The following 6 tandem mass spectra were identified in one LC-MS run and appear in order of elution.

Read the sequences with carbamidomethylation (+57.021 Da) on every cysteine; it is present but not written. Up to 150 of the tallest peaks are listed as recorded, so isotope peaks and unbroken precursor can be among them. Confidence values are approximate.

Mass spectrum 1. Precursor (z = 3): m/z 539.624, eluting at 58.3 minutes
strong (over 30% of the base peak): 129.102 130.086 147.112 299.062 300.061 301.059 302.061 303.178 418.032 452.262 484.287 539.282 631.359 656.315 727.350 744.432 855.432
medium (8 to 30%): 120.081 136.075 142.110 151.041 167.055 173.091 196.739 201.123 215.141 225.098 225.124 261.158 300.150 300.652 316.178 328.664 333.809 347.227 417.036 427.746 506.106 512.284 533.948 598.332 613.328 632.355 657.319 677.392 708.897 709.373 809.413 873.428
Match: EALRM[+15.9949]GAQIFHSLK
How sure: highly likely
Not ruled out: none in contention
Interpreted peaks: 120.081 is imm(F), 129.102 is y1-18, 130.086 is y1-17, 147.112 is y1, 173.091 is a2, 201.123 is internal SL, 225.098 is internal HS, 261.158 is internal IF, 300.150 is b5-18^2+, 300.652 is b5-18^2+ M+1, 316.178 is y5^2+, 328.664 is b6-18^2+, 347.227 is y3, 427.746 is y7-18^2+, 452.262 is b4-18, 484.287 is y4, 533.948 is precursor-17^3+, 631.359 is y5, 656.315 is b6-18, 657.319 is b6-18 M+1, 708.897 is y12^2+, 727.350 is b7-18, 744.432 is y6, 873.428 is b8

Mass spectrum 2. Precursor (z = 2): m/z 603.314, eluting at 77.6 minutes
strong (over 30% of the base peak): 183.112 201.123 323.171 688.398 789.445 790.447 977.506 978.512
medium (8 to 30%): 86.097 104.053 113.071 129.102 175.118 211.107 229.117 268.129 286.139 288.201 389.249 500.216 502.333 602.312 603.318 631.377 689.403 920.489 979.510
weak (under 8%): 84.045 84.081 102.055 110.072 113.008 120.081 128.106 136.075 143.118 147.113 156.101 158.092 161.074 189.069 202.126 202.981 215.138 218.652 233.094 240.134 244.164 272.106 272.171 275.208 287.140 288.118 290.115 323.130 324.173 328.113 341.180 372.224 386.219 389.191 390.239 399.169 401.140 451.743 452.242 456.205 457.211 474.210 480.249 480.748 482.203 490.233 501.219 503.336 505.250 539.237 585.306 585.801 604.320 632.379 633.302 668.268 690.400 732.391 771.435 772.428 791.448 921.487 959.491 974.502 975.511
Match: EVGMTGEITLR
How sure: almost certain
Not ruled out: none in contention
Interpreted peaks: 84.045 is imm(E-18), 86.097 is imm(L/I), 102.055 is a1, 104.053 is imm(M), 158.092 is y1-17, 161.074 is internal GM-28, 175.118 is y1, 189.069 is internal GM, 201.123 is a2, 202.126 is a2 M+1, 211.107 is b2-18, 215.138 is internal IT, 229.117 is b2, 233.094 is internal MT, 268.129 is b3-18, 272.106 is internal GMT-18, 286.139 is b3, 287.140 is b3 M+1, 288.118 is internal TGE, 288.201 is y2, 290.115 is internal GMT, 372.224 is y3-17, 386.219 is y7-18^2+, 389.249 is y3, 399.169 is b4-18, 451.743 is y8-18^2+, 452.242 is y8-18^2+ M+1, 480.249 is y9-18^2+, 480.748 is y9-18^2+ M+1, 500.216 is b5-18, 501.219 is b5-18 M+1, 502.333 is y4, 503.336 is y4 M+1, 631.377 is y5, 632.379 is y5 M+1, 688.398 is y6, 689.403 is y6 M+1, 771.435 is y7-18, 789.445 is y7, 790.447 is y7 M+1, 791.448 is y7 M+2, 920.489 is y8, 921.487 is y8 M+1, 959.491 is y9-18, 977.506 is y9, 978.512 is y9 M+1, 979.510 is y9 M+2

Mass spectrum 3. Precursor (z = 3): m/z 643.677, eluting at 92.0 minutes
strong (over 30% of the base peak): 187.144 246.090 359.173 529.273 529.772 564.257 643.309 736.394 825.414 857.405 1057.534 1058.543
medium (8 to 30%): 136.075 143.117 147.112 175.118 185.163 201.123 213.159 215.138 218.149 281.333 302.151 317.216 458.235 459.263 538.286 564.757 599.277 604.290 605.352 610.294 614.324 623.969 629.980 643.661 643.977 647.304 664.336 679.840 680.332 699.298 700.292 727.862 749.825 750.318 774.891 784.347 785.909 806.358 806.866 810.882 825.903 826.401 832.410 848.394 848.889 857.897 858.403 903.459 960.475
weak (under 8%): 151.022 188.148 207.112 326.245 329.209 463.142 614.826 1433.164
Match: MNLVLMGLPGAGKGTQGER
How sure: highly likely
Not ruled out: none in contention
Interpreted peaks: 175.118 is y1, 246.090 is b2, 302.151 is internal LMG, 326.245 is internal LVL, 359.173 is b3, 458.235 is b4, 529.273 is y11^2+, 529.772 is y11^2+ M+1, 614.324 is y13^2+, 614.826 is y13^2+ M+1, 647.304 is y6, 679.840 is y14^2+, 727.862 is y15-17^2+, 736.394 is y15^2+, 785.909 is y16^2+, 832.410 is y8, 903.459 is y9, 960.475 is y10, 1057.534 is y11, 1058.543 is y11 M+1

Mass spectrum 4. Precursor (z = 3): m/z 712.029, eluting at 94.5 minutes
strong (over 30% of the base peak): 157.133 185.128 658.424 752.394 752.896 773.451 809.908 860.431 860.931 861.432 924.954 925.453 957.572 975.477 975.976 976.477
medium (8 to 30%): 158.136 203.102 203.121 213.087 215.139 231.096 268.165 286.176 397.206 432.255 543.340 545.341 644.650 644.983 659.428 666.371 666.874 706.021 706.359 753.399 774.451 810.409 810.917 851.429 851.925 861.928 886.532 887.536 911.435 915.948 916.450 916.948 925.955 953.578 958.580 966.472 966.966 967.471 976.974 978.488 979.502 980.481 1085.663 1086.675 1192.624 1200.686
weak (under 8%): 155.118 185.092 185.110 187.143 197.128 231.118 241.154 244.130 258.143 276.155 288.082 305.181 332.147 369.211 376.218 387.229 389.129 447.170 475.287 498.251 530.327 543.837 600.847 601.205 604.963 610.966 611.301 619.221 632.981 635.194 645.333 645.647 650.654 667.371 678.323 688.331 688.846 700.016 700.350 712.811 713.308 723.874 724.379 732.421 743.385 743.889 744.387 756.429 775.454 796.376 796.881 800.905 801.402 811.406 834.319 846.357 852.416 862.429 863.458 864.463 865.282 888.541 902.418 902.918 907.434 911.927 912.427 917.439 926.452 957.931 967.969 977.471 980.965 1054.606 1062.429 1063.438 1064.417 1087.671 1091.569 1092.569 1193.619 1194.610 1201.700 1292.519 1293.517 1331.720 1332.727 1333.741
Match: ALTETDGDMDKAIDLLREK
How sure: almost certain
Not ruled out: none in contention
Interpreted peaks: 157.133 is a2, 158.136 is a2 M+1, 185.128 is b2, 187.143 is internal LT-28, 197.128 is internal LT-18, 203.102 is internal TE-28, 213.087 is internal TE-18, 215.139 is internal LT, 231.096 is internal TE, 244.130 is internal DK, 258.143 is y2-18, 268.165 is b3-18, 276.155 is y2, 286.176 is b3, 288.082 is internal DGD, 332.147 is internal TET, 387.229 is y6^2+, 389.129 is internal TDGD, 397.206 is b4-18, 432.255 is y3, 447.170 is internal TETD, 498.251 is b5-18, 543.340 is y9^2+, 543.837 is y9^2+ M+1, 545.341 is y4, 600.847 is y10^2+, 650.654 is y17^3+, 658.424 is y5, 659.428 is y5 M+1, 666.371 is y11^2+, 666.874 is y11^2+ M+1, 667.371 is y11^2+ M+2, 706.021 is precursor-18^3+, 706.359 is precursor-18^3+ M+1, 743.385 is y13-18^2+, 743.889 is y13-18^2+ M+1, 744.387 is y13-18^2+ M+2, 752.394 is y13^2+, 752.896 is y13^2+ M+1, 753.399 is y13^2+ M+2, 756.429 is y6-17, 773.451 is y6, 774.451 is y6 M+1, 775.454 is y6 M+2, 800.905 is y14-18^2+, 801.402 is y14-18^2+ M+1, 809.908 is y14^2+, 810.409 is y14^2+ M+1, 810.917 is y14^2+ M+2, 851.429 is y15-18^2+, 851.925 is y15-18^2+ M+1, 860.431 is y15^2+, 860.931 is y15^2+ M+1, 861.432 is y15^2+ M+2, 861.928 is y15^2+ M+3, 886.532 is y7, 887.536 is y7 M+1, 888.541 is y7 M+2, 915.948 is y16-18^2+, 916.450 is y16-18^2+ M+1, 916.948 is y16-18^2+ M+2, 924.954 is y16^2+, 925.453 is y16^2+ M+1, 925.955 is y16^2+ M+2, 926.452 is y16^2+ M+3, 957.572 is y8, 958.580 is y8 M+1, 966.472 is y17-18^2+, 966.966 is y17-18^2+ M+1, 967.471 is y17-18^2+ M+2, 967.969 is y17-18^2+ M+3, 975.477 is y17^2+, 975.976 is y17^2+ M+1, 976.477 is y17^2+ M+2, 976.974 is y17^2+ M+3, 1085.663 is y9, 1086.675 is y9 M+1, 1087.671 is y9 M+2, 1200.686 is y10
Likely co-fragmented peptide: VMTLDMGTVVAGTK (2+), giving 231.118 is b2, 305.181 is y3, 376.218 is y4, 475.287 is y5, 732.421 is y8, 863.458 is y9, 978.488 is y10, 1091.569 is y11, 1192.624 is y12

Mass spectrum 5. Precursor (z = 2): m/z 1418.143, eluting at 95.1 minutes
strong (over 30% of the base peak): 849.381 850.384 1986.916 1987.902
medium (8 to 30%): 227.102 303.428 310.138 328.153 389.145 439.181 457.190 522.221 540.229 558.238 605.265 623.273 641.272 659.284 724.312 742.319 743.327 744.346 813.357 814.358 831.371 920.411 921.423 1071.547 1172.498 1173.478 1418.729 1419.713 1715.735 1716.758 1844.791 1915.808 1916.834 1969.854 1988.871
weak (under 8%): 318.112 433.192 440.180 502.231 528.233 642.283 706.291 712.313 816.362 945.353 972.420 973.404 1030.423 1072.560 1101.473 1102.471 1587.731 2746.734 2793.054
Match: MADAILEAKQGEEEAEEAAPETETTTA
How sure: highly likely
Not ruled out: none in contention
Interpreted peaks: 318.112 is b3, 389.145 is b4, 433.192 is internal TETT, 457.190 is internal PETE, 502.231 is b5, 558.238 is internal PETET, 605.265 is y6-18, 659.284 is internal PETETT, 744.346 is b7, 831.371 is y8-18, 849.381 is y8, 850.384 is y8 M+1, 920.411 is y9, 921.423 is y9 M+1, 1071.547 is b10, 1102.471 is y11-18, 1844.791 is b17, 1969.854 is b19-17, 1986.916 is b19

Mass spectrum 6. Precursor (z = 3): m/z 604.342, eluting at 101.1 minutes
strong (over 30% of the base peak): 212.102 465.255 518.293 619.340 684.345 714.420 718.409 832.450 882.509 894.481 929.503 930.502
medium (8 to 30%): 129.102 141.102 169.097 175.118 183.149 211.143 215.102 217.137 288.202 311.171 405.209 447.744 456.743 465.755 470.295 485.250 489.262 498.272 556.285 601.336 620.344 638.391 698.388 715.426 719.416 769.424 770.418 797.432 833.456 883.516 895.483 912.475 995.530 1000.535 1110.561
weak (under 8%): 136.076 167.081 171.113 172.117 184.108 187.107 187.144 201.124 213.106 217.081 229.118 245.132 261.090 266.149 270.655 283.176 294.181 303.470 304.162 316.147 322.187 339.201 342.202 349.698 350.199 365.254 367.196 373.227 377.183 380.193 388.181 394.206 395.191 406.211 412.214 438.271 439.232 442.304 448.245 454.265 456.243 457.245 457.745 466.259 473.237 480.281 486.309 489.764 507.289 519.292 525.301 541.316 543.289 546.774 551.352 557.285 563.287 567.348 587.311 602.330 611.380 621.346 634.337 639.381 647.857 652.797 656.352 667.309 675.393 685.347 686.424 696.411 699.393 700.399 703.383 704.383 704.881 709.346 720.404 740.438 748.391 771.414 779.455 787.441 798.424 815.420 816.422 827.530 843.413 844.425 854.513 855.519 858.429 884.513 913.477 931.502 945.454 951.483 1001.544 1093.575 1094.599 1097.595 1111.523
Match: MIKIDIPAPNVTITER
How sure: almost certain
Not ruled out: none in contention
Interpreted peaks: 141.102 is internal PA-28, 169.097 is internal PA, 175.118 is y1, 183.149 is internal IP-28, 184.108 is internal PN-28, 201.124 is internal VT, 211.143 is internal IP, 212.102 is internal PN, 213.106 is internal PN M+1, 217.137 is a2, 229.118 is internal ID, 245.132 is b2, 266.149 is internal PAP, 304.162 is y2, 311.171 is internal PNV, 342.202 is internal IDI, 373.227 is b3, 380.193 is internal PAPN, 388.181 is y3-17, 405.209 is y3, 406.211 is y3 M+1, 456.743 is y8-17^2+, 457.245 is y8-17^2+ M+1, 457.745 is y8-17^2+ M+2, 465.255 is y8^2+, 465.755 is y8^2+ M+1, 466.259 is y8^2+ M+2, 470.295 is internal IKID, 486.309 is b4, 518.293 is y4, 519.292 is y4 M+1, 525.301 is internal PNVTI, 601.336 is b5, 619.340 is y5, 620.344 is y5 M+1, 621.346 is y5 M+2, 686.424 is a6, 696.411 is b6-18, 714.420 is b6, 715.426 is b6 M+1, 718.409 is y6, 719.416 is y6 M+1, 815.420 is y7-17, 816.422 is y7-17 M+1, 832.450 is y7, 833.456 is y7 M+1, 854.513 is a8, 855.519 is a8 M+1, 882.509 is b8, 883.516 is b8 M+1, 884.513 is b8 M+2, 912.475 is y8-17, 913.477 is y8-17 M+1, 929.503 is y8, 930.502 is y8 M+1, 931.502 is y8 M+2, 1000.535 is y9, 1001.544 is y9 M+1, 1097.595 is y10
Likely co-fragmented peptide: VDTPLQAYFR (2+), giving 215.102 is b2, 316.147 is b3, 322.187 is y2, 485.250 is y3, 556.285 is y4, 684.345 is y5, 797.432 is y6, 894.481 is y7, 995.530 is y8, 1110.561 is y9

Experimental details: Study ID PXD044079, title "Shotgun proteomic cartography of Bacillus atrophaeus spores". Derived from Bacillus atrophaeus ATCC 9372. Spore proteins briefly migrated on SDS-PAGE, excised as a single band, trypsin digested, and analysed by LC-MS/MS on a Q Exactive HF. Sample conditions: strain: ATCC 9372; material: spores; extract: SDS-PAGE single band, trypsin digest. The proteins had been digested by trypsin. Recorded on Q Exactive HF.